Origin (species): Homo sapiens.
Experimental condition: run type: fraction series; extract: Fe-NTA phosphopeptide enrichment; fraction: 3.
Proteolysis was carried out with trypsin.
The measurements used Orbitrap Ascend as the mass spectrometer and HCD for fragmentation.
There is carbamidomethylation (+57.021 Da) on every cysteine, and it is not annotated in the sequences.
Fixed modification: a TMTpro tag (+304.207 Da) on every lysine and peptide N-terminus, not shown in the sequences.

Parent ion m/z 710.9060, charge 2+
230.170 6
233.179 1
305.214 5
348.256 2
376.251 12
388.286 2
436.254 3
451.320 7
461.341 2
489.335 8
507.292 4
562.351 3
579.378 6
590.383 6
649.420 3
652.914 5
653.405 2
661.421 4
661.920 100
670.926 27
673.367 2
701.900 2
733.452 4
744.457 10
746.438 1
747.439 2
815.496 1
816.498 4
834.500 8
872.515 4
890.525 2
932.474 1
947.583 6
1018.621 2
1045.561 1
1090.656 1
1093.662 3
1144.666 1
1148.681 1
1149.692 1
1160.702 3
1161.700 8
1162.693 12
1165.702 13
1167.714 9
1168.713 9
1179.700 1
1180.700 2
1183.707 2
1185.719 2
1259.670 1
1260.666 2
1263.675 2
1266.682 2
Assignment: ALTAT[Phospho]GAK, possible, 60%; or LATAT[Phospho]GAK, unlikely, 15%
The order of two neighbouring residues is in doubt.
Neutral mass: 1419.797 Da
Labelled peaks (best match):
ion	m/z
tag ion	305.21
a1	348.26
b1	376.25
y1	451.32
a2	461.34
b2	489.34
y3-NH3	562.35
y3	579.38
b3	590.38
b4	661.42
p-H3PO4(2+)	661.92
p-H2O(2+)	701.90
y5-H3PO4	733.45
b5-H3PO4	744.46
y6-H3PO4	834.50
b7-H3PO4	872.52
y6	932.47
y7-H3PO4	947.58
y7	1045.56